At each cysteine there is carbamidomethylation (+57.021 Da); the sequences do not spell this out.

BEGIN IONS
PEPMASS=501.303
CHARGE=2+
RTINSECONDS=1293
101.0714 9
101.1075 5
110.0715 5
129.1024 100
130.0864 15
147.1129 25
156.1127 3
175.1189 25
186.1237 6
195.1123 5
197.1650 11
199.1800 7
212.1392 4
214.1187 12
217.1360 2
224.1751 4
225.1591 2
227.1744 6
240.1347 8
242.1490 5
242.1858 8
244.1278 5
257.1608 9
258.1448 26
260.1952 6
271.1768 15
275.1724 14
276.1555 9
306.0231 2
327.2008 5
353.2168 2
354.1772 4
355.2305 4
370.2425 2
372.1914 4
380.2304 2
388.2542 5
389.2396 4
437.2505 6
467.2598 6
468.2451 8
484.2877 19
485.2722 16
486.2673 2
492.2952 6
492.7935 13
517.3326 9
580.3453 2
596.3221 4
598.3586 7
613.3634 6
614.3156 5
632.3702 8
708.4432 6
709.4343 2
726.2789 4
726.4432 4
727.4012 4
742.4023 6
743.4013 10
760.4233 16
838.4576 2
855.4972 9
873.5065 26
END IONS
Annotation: 147.1129 is y1, 276.1555 is y2, 389.2396 is y3, 517.3326 is y4, 632.3702 is y5, 760.4233 is y6, 873.5065 is y7, 437.2505 is y7²⁺, 242.1858 is b2, 370.2425 is b3, 485.2722 is b4, 613.3634 is b5, 726.4432 is b6, 855.4972 is b7, 129.1024 is y1-H2O, 130.0864 is y1-NH3, 258.1448 is y2-H2O, 742.4023 is y6-H2O, 743.4013 is y6-NH3, 224.1751 is b2-H2O, 225.1591 is b2-NH3, 353.2168 is b3-NH3, 467.2598 is b4-H2O, 468.2451 is b4-NH3, 708.4432 is b6-H2O, 709.4343 is b6-NH3, 838.4576 is b7-NH3, 101.1075 is a1, 492.2952 is precursor-H2O²⁺, 492.7935 is precursor-NH3²⁺, 242.1490 is int. LQ, 244.1278 is int. DK, 101.0714 is Q immonium
Sequence: KLQDKIEK, 0.99
Modifications: none; Elemental formula: C44H80N12O14; Calculated monoisotopic mass: 1000.5917 Da; Explained intensity: 64%; Backbone bonds with an ion: 7 of 7; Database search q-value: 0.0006; From protein: Protein kinase C and casein kinase substrate in neurons protein 2 (PACSIN2, Q9UNF0); Protein positions: 189-196; Organism: Homo sapiens

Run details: The sample analysed here came from Homo sapiens. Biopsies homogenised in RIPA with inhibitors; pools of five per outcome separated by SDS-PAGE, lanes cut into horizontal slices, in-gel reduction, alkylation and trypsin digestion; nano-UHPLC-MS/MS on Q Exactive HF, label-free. The sample: run type: fraction series; material: kidney cortex biopsy, pooled; fraction: gel slice 12. The proteins were cleaved with trypsin. Data acquired on Q Exactive HF.